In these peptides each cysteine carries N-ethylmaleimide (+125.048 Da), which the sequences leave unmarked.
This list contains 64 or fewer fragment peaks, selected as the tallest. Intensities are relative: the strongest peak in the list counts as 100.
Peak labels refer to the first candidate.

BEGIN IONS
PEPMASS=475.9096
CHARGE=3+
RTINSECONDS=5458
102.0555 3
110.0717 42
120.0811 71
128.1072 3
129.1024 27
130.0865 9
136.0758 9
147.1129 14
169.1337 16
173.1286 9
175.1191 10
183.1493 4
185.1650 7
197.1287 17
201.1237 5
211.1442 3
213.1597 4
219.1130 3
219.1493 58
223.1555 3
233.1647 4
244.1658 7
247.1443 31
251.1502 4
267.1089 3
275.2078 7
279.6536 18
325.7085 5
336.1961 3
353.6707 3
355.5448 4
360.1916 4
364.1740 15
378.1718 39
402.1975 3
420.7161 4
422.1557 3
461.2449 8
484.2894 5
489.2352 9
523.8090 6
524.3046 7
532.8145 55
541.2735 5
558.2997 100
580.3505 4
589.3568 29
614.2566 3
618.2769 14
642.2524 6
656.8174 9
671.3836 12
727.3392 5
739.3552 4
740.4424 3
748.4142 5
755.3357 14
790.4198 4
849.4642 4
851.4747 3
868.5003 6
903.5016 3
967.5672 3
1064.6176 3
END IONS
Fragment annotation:
- E immonium, 102.0555
- H immonium, 110.0717
- Y immonium, 136.0758
- a2, 169.1337
- y1, 175.1191
- internal IP-CO, 183.1493
- b2, 197.1287
- internal IP, 211.1442
- internal HI-CO, 223.1555
- internal HI, 251.1502
- internal EH, 267.1089
- y5^2, 279.6536
- y6^2, 336.1961
- b3, 360.1916
- b6^2, 378.1718
- internal YEE, 422.1557
- y4, 461.2449
- b4, 489.2352
- y5-NH3, 541.2735
- y5, 558.2997
- b5, 618.2769
- y6, 671.3836
- a6, 727.3392
- b6, 755.3357
Putative IDs:
1. [Delta:H(2)C(2)]-LGYEEHIPGQTR - 0.80

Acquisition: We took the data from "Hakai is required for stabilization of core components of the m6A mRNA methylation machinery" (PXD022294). Biological source: Drosophila melanogaster. Experimental condition: strain: S2R+; material: cells; genotype: control knockdown (lacZ dsRNA). The proteins underwent trypsin digestion. The fragmentation method was HCD, and the measurements were made on Q Exactive Plus.